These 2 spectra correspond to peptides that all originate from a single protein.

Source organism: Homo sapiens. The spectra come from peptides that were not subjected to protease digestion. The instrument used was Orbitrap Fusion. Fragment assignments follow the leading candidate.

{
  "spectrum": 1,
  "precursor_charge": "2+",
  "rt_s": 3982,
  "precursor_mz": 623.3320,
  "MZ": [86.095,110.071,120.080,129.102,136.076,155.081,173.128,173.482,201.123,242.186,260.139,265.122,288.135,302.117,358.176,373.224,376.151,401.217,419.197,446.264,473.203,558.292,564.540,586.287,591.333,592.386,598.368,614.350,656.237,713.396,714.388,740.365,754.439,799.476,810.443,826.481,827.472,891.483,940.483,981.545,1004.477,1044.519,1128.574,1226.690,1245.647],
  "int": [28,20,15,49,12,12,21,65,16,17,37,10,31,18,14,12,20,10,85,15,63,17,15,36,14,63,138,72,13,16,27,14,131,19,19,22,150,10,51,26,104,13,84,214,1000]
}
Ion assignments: 265.12 (y_2), 419.20 (y_4), 1004.48 (y_9), 242.19 (b_2), 714.39 (b_6), 827.47 (b_7), 981.55 (b_9), 1128.57 (b_10), 201.12 (y_2-CH4SO), 940.48 (y_9-CH4SO), 810.44 (b_7-NH3), 799.48 (a_7), 591.33 (parent-CH4SO^2), 86.10 (immonium L/I), 136.08 (immonium Y)
Proposed sequence: KLPPYDIPGM[Oxidation]V [secure, 99%]

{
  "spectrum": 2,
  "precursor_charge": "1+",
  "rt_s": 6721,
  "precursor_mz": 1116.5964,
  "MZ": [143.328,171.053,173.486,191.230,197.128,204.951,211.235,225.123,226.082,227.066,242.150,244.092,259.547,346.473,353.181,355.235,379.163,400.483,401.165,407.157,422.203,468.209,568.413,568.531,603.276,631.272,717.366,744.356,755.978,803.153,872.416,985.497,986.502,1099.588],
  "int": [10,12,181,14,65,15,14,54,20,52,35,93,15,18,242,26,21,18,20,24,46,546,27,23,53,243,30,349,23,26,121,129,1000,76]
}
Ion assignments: 225.12 (b_2), 353.18 (b_3), 468.21 (b_4), 631.27 (b_5), 744.36 (b_6), 872.42 (b_7), 985.50 (b_8), 355.24 (y_3-H2O), 197.13 (a_2), 603.28 (a_5), 242.15 (internal-LQ), 244.09 (internal-QD), 407.16 (internal-QDY)
Proposed sequence: [Gln->pyro-Glu]-QLQDYIQLL [secure, 99%]

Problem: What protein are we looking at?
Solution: Nuclear pore complex protein Nup160 (NUP160, Q12769).

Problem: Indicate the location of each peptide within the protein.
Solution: KLPPYDIPGMV (242-252), QLQDYIQLL (890-898).

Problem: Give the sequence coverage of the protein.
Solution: 20 of 1436 amino acid residues (1%).